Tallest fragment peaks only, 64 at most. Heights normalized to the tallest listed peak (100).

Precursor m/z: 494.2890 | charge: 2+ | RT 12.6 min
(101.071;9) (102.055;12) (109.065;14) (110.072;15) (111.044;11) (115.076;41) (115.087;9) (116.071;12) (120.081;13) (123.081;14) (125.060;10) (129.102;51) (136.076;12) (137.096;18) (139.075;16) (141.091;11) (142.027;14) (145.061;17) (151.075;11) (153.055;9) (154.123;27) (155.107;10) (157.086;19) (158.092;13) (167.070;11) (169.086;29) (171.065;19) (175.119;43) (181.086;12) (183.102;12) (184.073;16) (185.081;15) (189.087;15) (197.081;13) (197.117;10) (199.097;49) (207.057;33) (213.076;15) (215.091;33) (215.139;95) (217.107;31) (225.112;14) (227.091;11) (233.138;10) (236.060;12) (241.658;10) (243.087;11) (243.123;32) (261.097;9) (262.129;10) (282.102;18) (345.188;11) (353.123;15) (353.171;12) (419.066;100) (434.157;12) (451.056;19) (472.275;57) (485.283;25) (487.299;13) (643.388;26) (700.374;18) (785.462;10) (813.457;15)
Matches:
* TSRGVAGALR	90%
Mods: none | Formula: C40H74N16O13 | Theoretical neutral mass: 986.5621 Da | Mass error: +1.3 ppm | Bonds covered: 5 of 9 | Species: Mus musculus | Observed mass: 986.563 Da | Stretches of unproven order: T1-S2, G4-V5, A6-A8
What each peak is:
  158.092 y1-NH3+
  175.119 y1+
  189.087 b2+
  345.188 b3+
  485.283 parent-H2O++
  487.299 y5+
  643.388 y7+
  700.374 b8+
  785.462 a9+
  813.457 b9+

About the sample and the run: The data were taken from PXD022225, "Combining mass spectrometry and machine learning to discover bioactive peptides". Origin (species): Mus musculus. Sample details: material: brain; strain: C57BL/KS; genotype: Lepr db/+; health: lean control; time: age 15 weeks. Note that the peptides were measured with no protease digestion. Precursor fragmentation: HCD.